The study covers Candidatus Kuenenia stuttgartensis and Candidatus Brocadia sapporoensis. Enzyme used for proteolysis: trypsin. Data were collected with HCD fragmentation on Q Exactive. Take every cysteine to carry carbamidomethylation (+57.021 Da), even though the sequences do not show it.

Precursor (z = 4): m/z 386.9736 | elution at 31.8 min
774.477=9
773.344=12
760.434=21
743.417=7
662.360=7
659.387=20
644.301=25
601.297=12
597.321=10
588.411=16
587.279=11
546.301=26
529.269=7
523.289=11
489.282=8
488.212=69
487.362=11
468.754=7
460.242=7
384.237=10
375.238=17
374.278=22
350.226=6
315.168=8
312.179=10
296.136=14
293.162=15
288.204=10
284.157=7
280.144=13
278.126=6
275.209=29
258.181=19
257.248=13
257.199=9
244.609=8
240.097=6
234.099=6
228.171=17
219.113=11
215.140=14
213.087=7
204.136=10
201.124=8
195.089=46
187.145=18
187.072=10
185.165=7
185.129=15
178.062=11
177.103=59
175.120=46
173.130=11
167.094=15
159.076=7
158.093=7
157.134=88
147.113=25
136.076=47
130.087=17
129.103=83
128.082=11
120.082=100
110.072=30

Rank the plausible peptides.
AITRDDVGETLVKK
ID confidence: 99%

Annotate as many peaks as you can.
147.11 y1, 275.21 y2, 374.28 y3, 487.36 y4, 588.41 y5, 774.48 y7, 185.13 b2, 129.10 y1-H2O, 130.09 y1-NH3, 257.20 y2-H2O, 350.23 y6-H2O++, 157.13 a2, 258.18 a3, 488.21 int TRDD

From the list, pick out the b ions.
b2.

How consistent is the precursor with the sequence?
The error is +5.4 ppm relative to the theoretical m/z of 386.9715.

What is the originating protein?
Nitrite oxidoreductase subunit A (narG, Q1PZD8, Kuenenia stuttgartiensis), residues 443 to 456.